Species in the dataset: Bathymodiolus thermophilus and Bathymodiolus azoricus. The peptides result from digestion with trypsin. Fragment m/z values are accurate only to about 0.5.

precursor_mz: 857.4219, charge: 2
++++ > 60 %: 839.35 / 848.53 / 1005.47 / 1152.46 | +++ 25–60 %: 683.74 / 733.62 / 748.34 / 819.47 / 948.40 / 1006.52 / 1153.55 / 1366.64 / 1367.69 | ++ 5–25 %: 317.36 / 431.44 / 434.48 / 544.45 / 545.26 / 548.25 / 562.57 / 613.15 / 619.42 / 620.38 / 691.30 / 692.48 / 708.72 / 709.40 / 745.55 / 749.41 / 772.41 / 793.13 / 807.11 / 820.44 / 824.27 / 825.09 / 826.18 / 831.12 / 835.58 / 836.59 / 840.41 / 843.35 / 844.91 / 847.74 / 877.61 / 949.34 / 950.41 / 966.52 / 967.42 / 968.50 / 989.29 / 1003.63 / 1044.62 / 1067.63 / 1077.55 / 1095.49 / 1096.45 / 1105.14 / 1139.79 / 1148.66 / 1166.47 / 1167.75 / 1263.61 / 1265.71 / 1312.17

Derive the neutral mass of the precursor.
1712.829 Da, the result of (m/z minus 1.00728) times 2.

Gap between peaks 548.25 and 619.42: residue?
The spacing comes out at 71.17. That corresponds to alanine (A), residue mass 71.04.

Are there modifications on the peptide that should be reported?
Yes. Modification(s): oxidation on M6.

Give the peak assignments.
548.25: y5
619.42: y6
683.74: y13^2+
691.30: b6-18
709.40: b6
733.62: y14^2+
748.34: y7
749.41: y7 M+1
807.11: y15^2+
819.47: y8
820.44: y8 M+1
848.53: precursor-18^2+
948.40: y9
949.34: y9 M+1
966.52: b9
1005.47: y10
1006.52: y10 M+1
1077.55: b10-18
1095.49: b10
1152.46: y11
1153.55: y11 M+1
1166.47: b11
1263.61: b12-17
1265.71: y12
1366.64: y13

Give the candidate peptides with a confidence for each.
TFVTIM(ox)GEAEANSTVK
P(correct): 0.99

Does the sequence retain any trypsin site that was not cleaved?
The peptide contains none.